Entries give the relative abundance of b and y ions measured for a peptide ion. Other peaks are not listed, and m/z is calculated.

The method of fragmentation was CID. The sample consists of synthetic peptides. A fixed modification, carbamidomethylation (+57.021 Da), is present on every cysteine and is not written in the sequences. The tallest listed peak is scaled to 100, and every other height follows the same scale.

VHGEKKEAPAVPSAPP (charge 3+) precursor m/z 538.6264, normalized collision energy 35
212.103 1 b4++
213.123 26 y2
237.135 1 b2
276.150 1 b5++
284.160 1 y3
294.156 1 b3
340.198 1 b6++
371.193 1 y4
423.199 1 b4
440.238 1 b8++
468.245 8 y5
488.764 2 b9++
524.283 4 b10++
532.293 4 y11++
551.294 1 b5
567.314 1 y6
573.817 8 b11++
596.340 1 y12++
622.343 1 b12++
638.351 1 y7
665.859 5 b13++
679.389 1 b6
689.372 1 y14++
701.378 100 b14++
735.404 1 y8
749.904 7 b15++
757.902 1 y15++
806.441 1 y9
808.431 1 b7
879.468 1 b8
935.483 1 y10
976.521 1 b9
1047.558 1 b10
1063.578 1 y11
1146.627 1 b11
1320.716 1 y13

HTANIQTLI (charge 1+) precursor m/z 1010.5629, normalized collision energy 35
310.151 1 b3
346.234 1 y3
424.194 6 b4
474.292 2 y4
537.278 20 b5
587.376 1 y5
665.337 20 b6
701.419 1 y6
766.384 23 b7
772.456 1 y7
873.504 1 y8
879.468 100 b8

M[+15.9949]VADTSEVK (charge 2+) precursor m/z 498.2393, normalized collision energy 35
147.113 2 y1
231.632 1 y4++
246.181 11 y2
247.111 20 b2
282.155 1 y5++
318.148 15 b3
375.187 2 y7++
375.224 2 y3
424.722 1 y8++
433.175 5 b4
462.256 7 y4
534.223 2 b5
563.304 11 y5
621.255 1 b6
678.330 30 y6
749.368 100 y7
750.297 40 b7
848.436 4 y8
849.366 5 b8

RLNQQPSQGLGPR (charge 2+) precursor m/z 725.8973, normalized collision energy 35
270.192 4 b2
272.172 6 y2
314.182 1 y6++
329.193 11 y3
357.698 1 y7++
369.206 2 b6++
384.235 10 b3
406.225 1 y8++
442.277 9 y4
470.254 2 y9++
476.752 3 b8++
499.299 20 y5
505.262 11 b9++
512.294 26 b4
534.283 2 y10++
561.804 2 b10++
590.315 2 b11++
591.305 2 y11++
627.357 14 y6
640.353 94 b5
647.847 3 y12++
714.389 6 y7
737.405 4 b6
811.442 100 y8
824.437 27 b7
939.501 20 y9
952.496 41 b8
1009.517 29 b9
1067.559 10 y10
1122.601 75 b10
1179.623 48 b11
1181.602 36 y11
1276.676 18 b12
1294.686 55 y12

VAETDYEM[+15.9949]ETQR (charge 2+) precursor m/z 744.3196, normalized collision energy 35
300.155 11 b3
303.178 18 y2
401.203 12 b4
404.225 35 y3
405.177 5 y6++
486.708 5 y7++
516.230 31 b5
533.268 40 y4
544.222 5 y8++
594.745 21 y9++
659.267 60 y10++
679.293 26 b6
680.303 77 y5
694.785 30 y11++
808.336 22 b7
809.346 100 y6
955.371 20 b8
972.409 98 y7
1084.414 23 b9
1087.436 70 y8
1185.462 11 b10
1188.484 76 y9
1313.520 18 b11
1317.526 15 y10
1388.563 2 y11

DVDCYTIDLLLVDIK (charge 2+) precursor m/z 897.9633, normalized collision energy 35
260.197 9 y2
330.130 5 b3
375.224 76 y3
407.276 1 y7++
474.292 47 y4
490.160 8 b4
521.331 1 y9++
587.376 80 y5
653.224 19 b5
653.387 19 y11++
700.460 46 y6
733.402 10 y12++
754.271 36 b6
790.916 23 y13++
813.544 22 y7
840.450 2 y14++
867.355 24 b7
928.571 100 y8
982.382 10 b8
1041.655 42 y9
1095.466 22 b9
1142.703 82 y10
1208.550 41 b10
1305.766 37 y11
1321.634 40 b11
1420.703 55 b12
1465.797 7 y12
1535.730 6 b13
1580.824 6 y13
1648.814 8 b14